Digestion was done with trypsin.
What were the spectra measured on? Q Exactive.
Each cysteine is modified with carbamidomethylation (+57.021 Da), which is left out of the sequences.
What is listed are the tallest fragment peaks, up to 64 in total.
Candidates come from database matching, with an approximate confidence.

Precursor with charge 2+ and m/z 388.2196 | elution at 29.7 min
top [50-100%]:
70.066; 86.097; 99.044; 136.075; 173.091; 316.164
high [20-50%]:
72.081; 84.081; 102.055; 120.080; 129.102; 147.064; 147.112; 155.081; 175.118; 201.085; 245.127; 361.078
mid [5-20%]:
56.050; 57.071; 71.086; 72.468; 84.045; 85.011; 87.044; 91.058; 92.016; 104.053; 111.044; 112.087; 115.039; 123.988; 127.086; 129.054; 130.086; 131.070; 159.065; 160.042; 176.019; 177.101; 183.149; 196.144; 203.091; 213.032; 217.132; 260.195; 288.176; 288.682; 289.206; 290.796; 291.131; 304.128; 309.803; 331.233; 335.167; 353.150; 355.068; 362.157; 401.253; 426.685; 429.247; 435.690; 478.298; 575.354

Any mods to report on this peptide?
No, none to report.

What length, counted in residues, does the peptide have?
Length: 7 residues.

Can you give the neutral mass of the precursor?
By the relation M = (m/z − 1.00728) × 2, M is 774.425 Da.

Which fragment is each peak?
147.112: y1+ | 260.195: y2+ | 331.233: y3+ | 478.298: y4+ | 575.354: y5+ | 288.176: y5++ | 201.085: b2+ | 129.102: y1-H2O+ | 130.086: y1-NH3+ | 173.091: a2+ | 316.164: int PFA | 429.247: int PFAI | 70.066: imm(P) | 84.045: imm(E-H2O) | 84.081: imm(K-NH3) | 86.097: imm(L/I) | 102.055: imm(E) | 120.080: imm(F)

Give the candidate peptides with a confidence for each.
AEPFAIK
Estimated probability: 0.95

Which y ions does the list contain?
y1, y2, y3, y4 and y5.

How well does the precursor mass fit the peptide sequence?
The calculated value is m/z 388.2211, and the resulting error is -3.8 ppm.

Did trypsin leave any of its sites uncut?
Zero.